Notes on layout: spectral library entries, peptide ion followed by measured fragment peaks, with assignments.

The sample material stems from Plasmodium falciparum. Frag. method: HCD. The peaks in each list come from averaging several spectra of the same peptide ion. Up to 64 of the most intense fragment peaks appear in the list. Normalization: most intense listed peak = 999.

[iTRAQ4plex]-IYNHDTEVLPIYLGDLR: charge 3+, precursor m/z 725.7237
110.072 171 Imm-H
136.076 171 Imm-Y
145.109 111 intact tag
158.092 48 y1-NH3
175.119 194 y1
183.150 247 int LP-CO
211.145 180 int LP
217.082 33 int DT
230.198 33 a1
231.098 50 int TE
249.160 56 int IY-CO
253.094 41 int HD
258.194 60 b1
271.177 71 y2-NH3
277.155 50 int IY
288.203 792 y2
291.215 285
314.172 33
322.686 89
328.170 38 b4-NH3++
336.683 140 b4++
358.204 73
362.253 66
374.208 103 int PIY
385.684 77 b5-NH3++
388.269 37
394.197 563 b5++
402.248 37
404.300 77
420.259 56
421.719 44
422.708 51
427.203 61
435.716 361 b6-H2O++
444.721 399 b6++
460.252 84 y4
473.232 36
486.240 97
487.229 161
491.724 48
495.245 173
500.237 487 b7-H2O++
507.307 32 a3
508.742 37
509.242 999 b7++
535.301 275 b3
535.774 49
544.780 147
549.772 108 b8-H2O++
558.777 303 b8++
573.337 145 y5
615.319 46 b9++
644.365 79 y11++
659.341 44 int PIYLGD
672.361 110 b4
719.374 31 y6-NH3
736.401 376 y6
787.387 139 b5
849.485 126 y7
946.538 793 y8
999.469 32 b7-H2O
1017.479 117 b7
1059.623 73 y9
1116.546 49 b8
Confidence: 99%

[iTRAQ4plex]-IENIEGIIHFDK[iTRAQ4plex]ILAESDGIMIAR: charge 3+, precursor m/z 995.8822
110.071 543 Imm-H
129.102 176
136.076 586
145.108 585 intact tag
145.114 194
159.092 161
173.519 415
175.108 681
175.119 429 y1
183.149 207
184.073 156
211.010 172
212.103 181
215.139 646 int IE-CO
228.135 175 int NI
228.183 144
230.199 164 a1
243.134 150 int IE
244.093 126 int EN
246.157 178 y2
258.194 336 b1
272.161 493
291.215 706
359.242 110 y3
387.237 189 b2
586.371 192 a4
614.364 485 b4
660.387 999 y6
743.408 353 b5
775.412 199 y7
780.950 455 y13++
800.428 350 b6
838.464 139 y14++
849.478 339 b12++
862.448 282 y8
906.022 248 b13++
911.998 216 y15++
912.498 271 y15++ isotope
913.512 338 b7
962.562 178 b14++
980.528 451 y16++
990.211 256 prec-NH3+++
991.487 230 y9
998.081 110 b15++
1037.067 202 y17++
1062.522 342 y10
1063.105 119
1122.121 314 y19++
1163.630 288
1175.610 365 y11
1186.642 343 y20++
1243.686 169
1300.702 236
1364.730 188 y23++
1421.772 359
Confidence: 99%

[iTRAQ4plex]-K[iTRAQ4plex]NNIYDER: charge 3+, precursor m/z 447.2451
110.071 113
133.014 115
136.076 66 Imm-Y
145.107 137 intact tag
145.113 68
149.045 108
151.024 79
158.092 86 y1-NH3
163.119 64
175.119 290 y1
207.032 79
225.043 45
252.098 45
266.178 52 b2++
286.151 85 y2-H2O
287.135 123 y2-NH3
291.215 334
300.689 107
304.161 555 y2
309.202 86
315.216 47
322.199 44
323.200 310 b3++
324.987 61
325.180 81
325.987 72
326.984 140
334.186 45
341.018 324
342.018 451
343.015 999
357.230 66
359.028 125
360.029 213
361.026 384
362.252 235
365.745 162
375.704 48
379.743 80 b4++
388.269 50
389.702 60
402.245 60
403.299 59
415.278 52
416.290 53
419.188 51 y3
432.257 100
433.290 221
441.930 47
443.274 235
460.251 50
501.290 49
510.273 105 b6-NH3++
517.786 57
518.284 68
518.786 431 b6++
546.375 176
582.252 223 y4
598.311 61
645.391 169 b3
675.416 57
695.336 60 y5
697.362 51
747.397 74
Confidence: 99%

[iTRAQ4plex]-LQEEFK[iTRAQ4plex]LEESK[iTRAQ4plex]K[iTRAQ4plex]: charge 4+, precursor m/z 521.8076
110.071 56
136.076 62
145.109 173 intact tag
163.119 149
175.119 74
228.182 34
246.193 47
258.193 33 b1
281.052 66
282.051 37
283.048 77
291.215 578 y1
301.199 33
325.725 236 y3++
375.235 37
378.246 49
381.241 73 y4-H2O++
386.255 42 b2
387.237 144
388.233 43
390.247 79 y4++
392.263 42
402.246 166
402.294 34
404.299 343
405.258 50
420.256 93
454.768 72 y5++
480.631 55
480.964 378 y8+++
488.319 57
500.321 347
506.341 40
511.310 140 y6++
515.295 99 b3
517.554 154 prec-NH3++++
517.804 120 prec-NH3++++ isotope
517.975 48
523.977 123 y9+++
532.304 108 b6++
560.990 53
563.412 35 y2
566.992 94 y10+++
588.845 47 b7++
603.339 33
603.675 163
604.006 345
609.678 176 y11+++
613.403 164
619.360 70
641.370 60
644.337 269 b4
646.706 81
647.039 177
647.373 999
648.892 46
650.443 46 y3
653.367 80 b8++
717.889 93 b9++
742.448 81
833.454 37
841.964 35
849.987 55 y10++
899.008 46
Confidence: 99%

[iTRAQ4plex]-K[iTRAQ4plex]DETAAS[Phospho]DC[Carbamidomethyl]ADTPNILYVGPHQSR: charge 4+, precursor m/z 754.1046
110.072 315 Imm-H
127.087 126
133.043 155 Imm-C(cam)
136.076 796 Imm-Y
145.109 123 intact tag
167.082 131
175.119 176 y1
184.109 178 int PN-CO
212.104 707 int PN
213.087 481
217.083 132 int DT
235.120 161 int PH
235.145 134
249.160 111
262.152 310 y2
266.671 232 b2++
274.131 117
291.216 401
292.141 114 int GPH
313.153 118 int TPN
314.135 109 int DTP
325.188 205 int PNI
326.172 187
331.192 174 b3++
341.176 128 y6++
341.667 126
347.103 127 int DC[Carbamidomethyl]A
372.711 161 b4-H2O++
378.248 110
381.716 186 b4++
390.211 115 y3
417.235 301 b5++
452.754 162 b6++
487.266 137 b7-H3PO4++
491.333 158
532.335 339 b2
544.779 982 b8-H3PO4++
553.292 116
579.289 426
610.797 300
614.808 190
624.326 243 y5
624.794 435 b9-H3PO4++
660.314 195 b10-H3PO4++
661.378 188 b3
681.345 679 y6
682.330 738
708.822 114
717.827 999 b11-H3PO4++
744.417 147 b4-H2O
746.350 152
759.345 326
762.427 117 b4
768.351 248 b12-H3PO4++
780.414 372 y7
781.401 453
833.463 280 b5
874.394 186
904.501 109 b6
943.477 336 y8
944.465 604
1056.562 149 y9
1057.550 315
1088.549 171 b8-H3PO4
Confidence: 99%

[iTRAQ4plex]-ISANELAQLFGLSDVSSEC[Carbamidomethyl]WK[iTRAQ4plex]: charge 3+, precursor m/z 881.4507
110.071 48
129.102 40
133.043 47 Imm-C(cam)
136.076 117
143.118 63 int GL-CO
145.109 93 intact tag
159.092 92 Imm-W
171.113 56 int GL
187.108 66 int VS
197.129 40
200.103 111 int AQ
201.123 54 int LS
203.066 32 int SD
205.097 33 int FG
211.144 32
212.103 42
214.155 34
215.139 33
228.134 40
228.182 33
233.165 62 int LF-CO
256.129 37
258.145 32 int GLS
258.194 39 b1
261.160 52 int LF
291.215 578 y1
313.187 36 int LAQ
318.181 61 int LFG
330.179 75
345.226 31 b2
386.720 193
388.268 64 a3
404.299 46
416.263 87 b3
422.238 270
477.295 337 y2
486.269 61
530.306 207 b4
542.810 205
620.300 36 y3-NH3
631.354 83 a5
637.326 344 y3
657.344 43
658.349 44
659.349 999 b5
676.375 113
744.439 44 a6
748.358 37 y4-H2O
766.367 121 y4
772.433 576 b6
841.469 31
843.471 448 b7
853.400 252 y5
860.497 109
922.420 32 y6-H2O
940.432 450 y6
943.533 41 a8
953.517 37 b8-H2O
971.529 584 b8
1039.500 137 y7
1084.612 133 b9
1154.528 90 y8
1241.558 154 y9
1411.668 78 y11
Confidence: 99%